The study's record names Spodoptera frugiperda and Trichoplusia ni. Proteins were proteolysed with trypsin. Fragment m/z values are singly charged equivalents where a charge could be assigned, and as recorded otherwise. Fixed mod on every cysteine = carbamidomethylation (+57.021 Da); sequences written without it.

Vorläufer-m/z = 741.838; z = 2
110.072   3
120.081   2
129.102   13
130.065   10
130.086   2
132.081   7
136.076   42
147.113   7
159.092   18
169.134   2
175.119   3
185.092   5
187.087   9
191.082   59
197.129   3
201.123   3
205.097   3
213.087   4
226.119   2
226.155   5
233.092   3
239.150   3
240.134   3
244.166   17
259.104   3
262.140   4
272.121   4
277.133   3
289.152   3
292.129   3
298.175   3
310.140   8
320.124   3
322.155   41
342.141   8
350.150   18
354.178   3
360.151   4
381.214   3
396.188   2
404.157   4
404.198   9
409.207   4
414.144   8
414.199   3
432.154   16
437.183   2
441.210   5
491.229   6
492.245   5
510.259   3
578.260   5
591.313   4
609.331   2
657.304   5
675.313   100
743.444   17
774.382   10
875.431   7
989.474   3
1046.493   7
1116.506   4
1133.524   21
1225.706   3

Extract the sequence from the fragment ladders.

The precursor, m/z 741.838 with charge state 2+, has neutral mass 1481.661 Da.

We read the y series from the C-terminus, starting from water plus a proton (19.018):
y1 147.113: +128.095 = K
y2 244.166: +97.053 = P
y3 404.198: +160.032 = C(+57.02)
y4 491.229: +87.031 = S
y5 578.260: +87.031 = S
y6 675.313: +97.053 = P
y7 774.382: +99.069 = V
y8 875.431: +101.049 = T
y9 989.474: +114.043 = N
y10 1046.493: +57.019 = G
y11 1133.524: +87.031 = S
From the final y ion to the whole peptide (MH+): 349.14 = a gap that could be W + Y

The b ions, taken from the N-terminus, build up from a proton (1.007):
b2 350.150: +349.143 = a gap that could be W + Y
b3 437.183: +87.033 = S

Putting the steps together: (349.143 Da)SGNTVPSSCPK. This is not a full sequence.

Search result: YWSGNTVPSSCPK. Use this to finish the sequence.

349.143: YW, 349.143 by calculation
Whole peptide: calculated 1481.661 Da, measured 1481.661.

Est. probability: 99%
Fragment assignments:
ion	m/z
y1-H2O	129.102
y1-NH3	130.086
imm(Y)	136.076
y1	147.113
imm(W)	159.092
int(VP-CO)	169.134
int(PS)	185.092
int(VP)	197.129
int(TV)	201.123
y2-H2O	226.155
y2	244.166
int(SGN)	259.104
int(TVP)	298.175
a2	322.155
b2	350.150
int(SGNT)	360.151
y3	404.198
int(PSSC)	432.154
b3	437.183
y4	491.229
y5	578.260
y6-H2O	657.304
y6	675.313
y7	774.382
y8	875.431
y9	989.474
y10	1046.493
y11-NH3	1116.506
y11	1133.524